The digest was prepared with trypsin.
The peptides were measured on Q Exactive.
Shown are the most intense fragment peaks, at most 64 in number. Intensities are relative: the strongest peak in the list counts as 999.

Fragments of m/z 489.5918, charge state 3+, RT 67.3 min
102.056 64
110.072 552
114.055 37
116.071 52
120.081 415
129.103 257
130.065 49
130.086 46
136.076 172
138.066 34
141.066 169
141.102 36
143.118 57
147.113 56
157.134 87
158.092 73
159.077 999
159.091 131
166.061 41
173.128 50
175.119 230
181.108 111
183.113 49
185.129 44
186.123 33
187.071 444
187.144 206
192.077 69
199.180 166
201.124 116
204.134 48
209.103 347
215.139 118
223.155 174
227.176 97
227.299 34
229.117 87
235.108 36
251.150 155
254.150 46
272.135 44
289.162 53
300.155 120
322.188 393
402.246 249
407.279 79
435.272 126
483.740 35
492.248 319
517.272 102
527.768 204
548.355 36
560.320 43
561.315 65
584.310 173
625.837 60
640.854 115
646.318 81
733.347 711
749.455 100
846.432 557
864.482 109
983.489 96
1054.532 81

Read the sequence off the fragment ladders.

The uncharged mass of the precursor at m/z 489.5918 (3+) is 1465.754 Da.

y ladder as read from the C-terminus, with water plus a proton (19.018) as the base:
y1 175.119: +156.101 = R
y2 289.162: +114.043 = N
y3 402.246: +113.084 = L/I
y4 517.272: +115.026 = D
y5 646.318: +129.046 = E
y6 733.347: +87.029 = S
y7 846.432: +113.085 = L/I
y8 983.489: +137.057 = H
y9 1054.532: +71.043 = A
Remaining mass between the last y ion and MH+: 412.23 = an unassigned stretch

b series, reading in from the N-terminus, initial value a proton (1.007):
b ion 187.071: +186.064 = a mass that would fit W, or A + D, or E + G
b ion 300.155: +113.084 = L/I

Given the precursor mass, the b ion at 300.155 and the y ion at 1054.532 break bonds that are 113.08 apart: L/I

These steps get as far as {186.064}LLAHLSEDLNR, leaving the gaps open. L is written for L/I.

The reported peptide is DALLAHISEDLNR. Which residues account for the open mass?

186.064 = DA (calculated 186.064)
Peptide mass: 1465.753 Da (calculated).

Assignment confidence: secure, 99%
Explained peaks: y(1) = 175.119, y(2) = 289.162, y(3) = 402.246, y(4) = 517.272, y(5) = 646.318, y(6) = 733.347, y(7) = 846.432, y(8) = 983.489, y(8)^2 = 492.248, y(9) = 1054.532, y(9)^2 = 527.768, y(10)^2 = 584.310, y(11)^2 = 640.854, b(2) = 187.071, b(3) = 300.155, y(1)-NH3 = 158.092, y(2)-NH3 = 272.135, y(8)-NH3^2 = 483.740, a(2) = 159.077, AL-CO internal = 157.134, IS-CO internal = 173.128, AH-CO internal = 181.108, IS-H2O internal = 183.113, AL internal = 185.129, LL-CO internal = 199.180, IS internal = 201.124, AH internal = 209.103, HI-CO internal = 223.155, LL internal = 227.176, DL internal = 229.117, HI internal = 251.150, LAH internal = 322.188, LLAH internal = 435.272, Imm-E = 102.056, Imm-H = 110.072